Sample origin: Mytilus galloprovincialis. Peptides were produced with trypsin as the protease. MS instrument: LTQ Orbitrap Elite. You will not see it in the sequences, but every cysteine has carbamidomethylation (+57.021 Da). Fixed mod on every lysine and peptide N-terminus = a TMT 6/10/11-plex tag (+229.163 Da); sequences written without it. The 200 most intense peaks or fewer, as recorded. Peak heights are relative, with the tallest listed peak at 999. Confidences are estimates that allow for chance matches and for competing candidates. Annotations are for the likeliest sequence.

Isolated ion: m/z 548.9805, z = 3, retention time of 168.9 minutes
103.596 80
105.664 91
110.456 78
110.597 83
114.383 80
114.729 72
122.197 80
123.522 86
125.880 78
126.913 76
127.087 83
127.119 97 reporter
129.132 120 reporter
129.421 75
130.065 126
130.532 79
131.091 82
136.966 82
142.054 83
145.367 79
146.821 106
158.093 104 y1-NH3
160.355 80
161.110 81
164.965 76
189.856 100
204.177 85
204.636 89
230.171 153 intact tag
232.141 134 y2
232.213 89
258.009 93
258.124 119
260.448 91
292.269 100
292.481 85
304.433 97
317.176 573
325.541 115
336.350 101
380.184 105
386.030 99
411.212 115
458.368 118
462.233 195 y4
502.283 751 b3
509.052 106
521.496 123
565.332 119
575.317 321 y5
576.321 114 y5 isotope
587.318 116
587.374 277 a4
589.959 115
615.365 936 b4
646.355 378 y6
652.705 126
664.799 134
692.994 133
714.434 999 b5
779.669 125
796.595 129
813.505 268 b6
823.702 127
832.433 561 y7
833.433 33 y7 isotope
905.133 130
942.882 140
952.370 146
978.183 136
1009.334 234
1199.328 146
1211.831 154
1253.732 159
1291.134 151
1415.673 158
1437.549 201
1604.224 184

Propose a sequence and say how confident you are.
GQSLVVWAITEGR (confident, 99%)

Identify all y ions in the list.
y2, y4, y5, y6 and y7.

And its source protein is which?
Glutamate synthase (NADPH/NADH) (MGAL_10B036620, A0A8B6CAD4), residues 709 to 721.